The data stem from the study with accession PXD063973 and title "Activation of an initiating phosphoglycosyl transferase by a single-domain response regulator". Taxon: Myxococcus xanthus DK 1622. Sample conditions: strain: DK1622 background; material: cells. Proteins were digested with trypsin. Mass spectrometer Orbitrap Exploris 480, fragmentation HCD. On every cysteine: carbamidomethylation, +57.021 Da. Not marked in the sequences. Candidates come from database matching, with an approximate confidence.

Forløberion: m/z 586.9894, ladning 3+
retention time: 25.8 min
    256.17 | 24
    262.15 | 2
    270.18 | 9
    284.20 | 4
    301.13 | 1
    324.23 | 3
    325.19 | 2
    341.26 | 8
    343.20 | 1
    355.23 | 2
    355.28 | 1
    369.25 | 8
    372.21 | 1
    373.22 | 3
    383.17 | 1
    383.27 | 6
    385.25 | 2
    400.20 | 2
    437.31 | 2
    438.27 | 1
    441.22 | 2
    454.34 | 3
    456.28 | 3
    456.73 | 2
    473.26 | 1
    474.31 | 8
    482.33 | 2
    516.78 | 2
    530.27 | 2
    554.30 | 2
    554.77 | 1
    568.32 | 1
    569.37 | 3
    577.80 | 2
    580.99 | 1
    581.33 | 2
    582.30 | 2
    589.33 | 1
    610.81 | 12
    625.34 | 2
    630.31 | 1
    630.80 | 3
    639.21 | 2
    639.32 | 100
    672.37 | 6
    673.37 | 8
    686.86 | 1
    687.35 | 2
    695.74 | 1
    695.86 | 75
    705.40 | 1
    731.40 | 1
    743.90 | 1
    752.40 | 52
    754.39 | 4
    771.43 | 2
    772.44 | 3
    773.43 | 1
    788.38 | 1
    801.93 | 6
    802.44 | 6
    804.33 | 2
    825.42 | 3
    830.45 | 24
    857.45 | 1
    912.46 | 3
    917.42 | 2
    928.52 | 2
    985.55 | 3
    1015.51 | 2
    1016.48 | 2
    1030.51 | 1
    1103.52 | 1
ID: VGVLLGGMSAERDVSLR [0.99]
Modified residues: none
Molecular formula: C74H131N23O24S
Theoretical neutral mass: 1757.9458 Da
Precursor mass error: +0.3 ppm
Bond coverage: 12 of 16
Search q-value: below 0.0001
Species: Myxococcus xanthus
Fragment ions: 474.31 (y4), 589.33 (y5), 373.22 (y6++), 473.26 (y8++), 516.78 (y9++), 582.30 (y10++), 610.81 (y11++), 639.32 (y12++), 695.86 (y13++), 752.40 (y14++), 801.93 (y15++), 830.45 (y16++), 256.17 (b3), 369.25 (b4), 482.33 (b5), 857.45 (y7-NH3), 1015.51 (y9-NH3), 630.31 (y12-H2O++), 630.80 (y12-NH3++), 686.86 (y13-H2O++), 687.35 (y13-NH3++), 341.26 (a4), 454.34 (a5), 580.99 (precursor-H2O+++), 270.18 (int GVL), 284.20 (int LLG), 383.27 (int GVLL), 802.44 (y15++ isotope)